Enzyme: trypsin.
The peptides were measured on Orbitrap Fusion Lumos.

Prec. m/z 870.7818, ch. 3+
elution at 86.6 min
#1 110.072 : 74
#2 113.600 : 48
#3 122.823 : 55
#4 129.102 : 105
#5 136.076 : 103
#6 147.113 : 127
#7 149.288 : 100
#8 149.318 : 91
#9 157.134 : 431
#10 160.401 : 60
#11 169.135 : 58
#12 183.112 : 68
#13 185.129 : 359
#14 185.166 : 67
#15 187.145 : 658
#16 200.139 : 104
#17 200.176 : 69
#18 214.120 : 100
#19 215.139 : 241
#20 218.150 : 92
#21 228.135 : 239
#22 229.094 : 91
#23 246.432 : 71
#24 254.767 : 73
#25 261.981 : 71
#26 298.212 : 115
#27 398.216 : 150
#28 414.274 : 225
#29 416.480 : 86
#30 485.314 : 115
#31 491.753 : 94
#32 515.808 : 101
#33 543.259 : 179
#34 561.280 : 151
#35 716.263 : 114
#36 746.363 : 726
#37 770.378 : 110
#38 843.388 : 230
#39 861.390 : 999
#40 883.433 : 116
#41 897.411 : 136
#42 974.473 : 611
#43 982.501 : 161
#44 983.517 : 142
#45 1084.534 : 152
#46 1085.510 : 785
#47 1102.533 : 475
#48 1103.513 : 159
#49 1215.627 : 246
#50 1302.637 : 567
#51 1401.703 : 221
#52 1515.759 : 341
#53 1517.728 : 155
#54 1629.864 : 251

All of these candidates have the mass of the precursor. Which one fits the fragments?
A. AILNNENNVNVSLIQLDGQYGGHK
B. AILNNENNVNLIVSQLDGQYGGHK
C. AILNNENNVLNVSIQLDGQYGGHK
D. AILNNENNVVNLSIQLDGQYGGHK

Answer: C (AILNNENNVLNVSIQLDGQYGGHK).

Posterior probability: 0.99
Fragment assignments:
861.390,y8
1085.510,y10-NH3
746.363,y7
974.473,y9
1302.637,y12
1102.533,y10
157.134,a2
185.129,b2
1515.759,y14
1215.627,y11
228.135,internal LN
843.388,y8-H2O
1401.703,y13
543.259,y10-NH3++
982.501,b9
1084.534,y10-H2O
561.280,y5
398.216,y4
147.113,y1
883.433,b8
298.212,b3
129.102,y1-H2O
200.139,internal LN-CO
136.076,immonium Y
214.120,internal NV
229.094,internal NN
110.072,immonium H